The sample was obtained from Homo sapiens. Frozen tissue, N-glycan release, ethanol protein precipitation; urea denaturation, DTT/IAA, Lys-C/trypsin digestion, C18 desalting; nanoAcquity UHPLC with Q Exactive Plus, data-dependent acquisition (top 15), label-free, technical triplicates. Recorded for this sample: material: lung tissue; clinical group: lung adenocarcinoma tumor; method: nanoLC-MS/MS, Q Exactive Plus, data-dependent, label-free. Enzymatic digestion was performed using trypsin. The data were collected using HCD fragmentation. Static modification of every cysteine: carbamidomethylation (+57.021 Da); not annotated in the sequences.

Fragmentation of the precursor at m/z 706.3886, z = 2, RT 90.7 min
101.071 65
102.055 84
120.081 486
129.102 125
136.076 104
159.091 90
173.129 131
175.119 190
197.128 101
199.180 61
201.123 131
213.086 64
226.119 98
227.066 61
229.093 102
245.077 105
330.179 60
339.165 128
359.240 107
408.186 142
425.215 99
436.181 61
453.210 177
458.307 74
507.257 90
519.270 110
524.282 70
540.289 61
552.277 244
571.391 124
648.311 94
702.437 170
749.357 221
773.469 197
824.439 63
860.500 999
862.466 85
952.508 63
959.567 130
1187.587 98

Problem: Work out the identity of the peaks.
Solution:
175.119 → y1
359.240 → y3
458.307 → y4
571.391 → y5
702.437 → y6
773.469 → y7
860.500 → y8
959.567 → y9
339.165 → b3
453.210 → b4
552.277 → b5
436.181 → b4-NH3
197.128 → a2
425.215 → a4
524.282 → a5
229.093 → int. NN
101.071 → Q immonium

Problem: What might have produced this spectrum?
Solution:
#1 [-17.0265]-QINNVSAMLVLAR (0.99)

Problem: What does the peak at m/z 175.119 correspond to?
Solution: The ion observed at m/z 175.119 is y1. It represents the last residue (R), charge 1+.